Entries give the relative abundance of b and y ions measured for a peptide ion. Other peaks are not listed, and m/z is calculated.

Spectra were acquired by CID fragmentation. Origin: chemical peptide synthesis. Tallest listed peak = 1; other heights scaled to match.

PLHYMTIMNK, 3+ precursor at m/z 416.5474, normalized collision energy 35
606.328[1.000] (y5)
392.196[0.714] (y3)
505.280[0.460] (y4)
511.266[0.428] (b4)
321.657[0.286] (b5^2)
348.203[0.270] (b3)
372.181[0.254] (b6^2)
575.791[0.175] (y9^2)
743.354[0.175] (b6)
256.137[0.143] (b4^2)
450.720[0.143] (y7^2)
261.156[0.111] (y2)
642.307[0.095] (b5)
519.249[0.079] (y8^2)
147.113[0.063] (y1)
494.243[0.063] (b8^2)
551.265[0.063] (b9^2)
737.368[0.063] (y6)
174.605[0.048] (b3^2)
253.144[0.048] (y4^2)
428.723[0.048] (b7^2)
856.439[0.048] (b7)
196.602[0.032] (y3^2)
303.668[0.032] (y5^2)

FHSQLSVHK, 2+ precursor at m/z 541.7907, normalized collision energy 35
798.447[1.000] (y7)
285.135[0.740] (b2)
799.410[0.370] (b7)
468.257[0.250] (y8^2)
468.738[0.240] (b8^2)
936.469[0.130] (b8)
711.415[0.120] (y6)
470.272[0.110] (y4)
613.309[0.080] (b5)
372.167[0.070] (b3)
583.356[0.070] (y5)
284.172[0.060] (y2)
383.240[0.030] (y3)
500.225[0.030] (b4)
700.341[0.020] (b6)
250.616[0.010] (b4^2)
935.506[0.010] (y8)

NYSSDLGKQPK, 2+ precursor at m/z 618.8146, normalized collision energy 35
561.793[1.000] (y10^2)
993.464[0.800] (b9)
865.405[0.600] (b8)
244.166[0.520] (y2)
372.224[0.420] (y3)
393.229[0.350] (y7^2)
785.452[0.280] (y7)
567.205[0.060] (b5)
335.716[0.050] (y6^2)
436.745[0.050] (y8^2)
670.425[0.030] (y6)
1090.516[0.030] (b10)
480.261[0.020] (y9^2)
500.319[0.020] (y4)
557.341[0.020] (y5)
365.146[0.010] (b3)
433.206[0.010] (b8^2)
545.762[0.010] (b10^2)
737.310[0.010] (b7)
872.484[0.010] (y8)
959.516[0.010] (y9)

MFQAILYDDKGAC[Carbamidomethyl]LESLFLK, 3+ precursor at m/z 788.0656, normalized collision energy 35
886.450[1.000] (y15^2)
829.908[0.890] (y14^2)
942.992[0.480] (y16^2)
1042.540[0.470] (y18^2)
748.377[0.300] (y13^2)
978.511[0.280] (y17^2)
591.296[0.250] (b5)
704.380[0.200] (b6)
757.344[0.190] (b13^2)
1009.539[0.180] (y8)
849.508[0.150] (y7)
478.212[0.130] (b4)
736.424[0.130] (y6)
690.863[0.120] (y12^2)
1116.074[0.110] (y19^2)
407.265[0.100] (y3)
607.381[0.100] (y5)
1052.000[0.100] (b18^2)
633.350[0.080] (y11^2)
1108.542[0.080] (b19^2)
641.810[0.070] (b11^2)
677.329[0.070] (b12^2)
867.443[0.070] (b7)
279.116[0.060] (b2)
505.273[0.050] (y8^2)
921.924[0.050] (b16^2)
540.792[0.040] (y9^2)
613.300[0.040] (b10^2)
878.408[0.040] (b15^2)
982.470[0.040] (b8)
1137.597[0.040] (y10)
1353.651[0.040] (b12)
520.349[0.030] (y4)
569.302[0.030] (y10^2)
1097.497[0.030] (b9)
425.258[0.020] (y7^2)
1080.576[0.020] (y9)
1282.614[0.020] (b11)
260.197[0.010] (y2)
1225.592[0.010] (b10)

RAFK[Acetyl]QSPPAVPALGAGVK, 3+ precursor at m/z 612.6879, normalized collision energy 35
538.827[1.000] (y12^2)
562.814[0.840] (b10^2)
712.435[0.640] (y8)
760.410[0.430] (b6)
356.721[0.250] (y8^2)
979.594[0.200] (y11)
513.280[0.170] (b9^2)
380.709[0.100] (b6^2)
582.343[0.090] (y13^2)
1124.621[0.080] (b10)
429.235[0.070] (b7^2)
811.504[0.070] (y9)
1076.646[0.070] (y12)
545.319[0.060] (b4)
673.378[0.060] (b5)
703.401[0.050] (b13^2)
406.255[0.030] (y9^2)
431.261[0.030] (y5)
477.761[0.030] (b8^2)
544.345[0.030] (y6)
845.475[0.030] (b17^2)
337.193[0.020] (b5^2)
490.300[0.020] (y11^2)
646.372[0.020] (y14^2)
731.425[0.020] (y15^2)
767.430[0.020] (b15^2)
804.959[0.020] (y16^2)
882.541[0.020] (y10)
1025.553[0.020] (b9)